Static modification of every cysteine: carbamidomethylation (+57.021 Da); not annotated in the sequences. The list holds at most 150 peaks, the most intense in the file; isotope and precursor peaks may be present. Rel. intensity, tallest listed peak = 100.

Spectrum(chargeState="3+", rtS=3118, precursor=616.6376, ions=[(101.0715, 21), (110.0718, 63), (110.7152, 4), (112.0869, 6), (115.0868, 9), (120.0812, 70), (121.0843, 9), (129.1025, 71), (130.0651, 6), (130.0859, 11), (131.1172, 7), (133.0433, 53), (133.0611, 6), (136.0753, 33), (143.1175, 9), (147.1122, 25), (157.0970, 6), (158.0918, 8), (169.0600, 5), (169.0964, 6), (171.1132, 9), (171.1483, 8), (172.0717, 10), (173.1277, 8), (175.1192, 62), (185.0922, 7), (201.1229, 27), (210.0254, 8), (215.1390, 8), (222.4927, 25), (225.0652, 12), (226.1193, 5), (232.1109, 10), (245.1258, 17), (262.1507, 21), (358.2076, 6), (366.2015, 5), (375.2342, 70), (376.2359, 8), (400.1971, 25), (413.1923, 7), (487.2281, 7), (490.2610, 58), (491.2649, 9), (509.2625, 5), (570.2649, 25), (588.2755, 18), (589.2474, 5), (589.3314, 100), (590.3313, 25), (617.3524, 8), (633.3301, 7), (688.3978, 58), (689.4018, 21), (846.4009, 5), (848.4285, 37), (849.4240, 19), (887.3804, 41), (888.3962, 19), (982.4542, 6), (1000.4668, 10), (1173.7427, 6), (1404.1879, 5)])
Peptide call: VYHSTPSDLCVVDLSR
P(correct): 0.99
Mods: only the fixed ones
Formula: C79H126N22O27S
Monoisotopic mass: 1846.8883 Da
Mass error: +1.4 ppm
Share of listed intensity explained: 65%
Bonds covered: 11 of 15
Neutral mass: 1846.891 Da
Stretches of unproven order: V1-H3, P6-D8
Marked peaks:
110.0718 → Imm-H
112.0869 → Imm-R-NH3
133.0433 → Imm-C(cam)
136.0753 → Imm-Y
157.0970 → int PS-CO
158.0918 → y_1-NH3
173.1277 → int LS-CO
175.1192 → y_1
185.0922 → int PS
201.1229 → int LS
245.1258 → b_2-H2O
262.1507 → y_2
358.2076 → y_3-NH3
375.2342 → y_3
376.2359 → y_3 isotope
400.1971 → b_3
487.2281 → b_4
490.2610 → y_4
491.2649 → y_4 isotope
570.2649 → b_5-H2O
588.2755 → b_5
589.3314 → y_5
590.3313 → y_5 isotope
688.3978 → y_6
689.4018 → y_6 isotope
848.4285 → y_7
887.3804 → b_8
982.4542 → b_9-H2O
1000.4668 → b_9

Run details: Organism: Homo sapiens. Recorded for this sample: material: colon tissue; method: LC-MS/MS, Q Exactive HF. The sample was digested using trypsin. How were the ions fragmented? By HCD.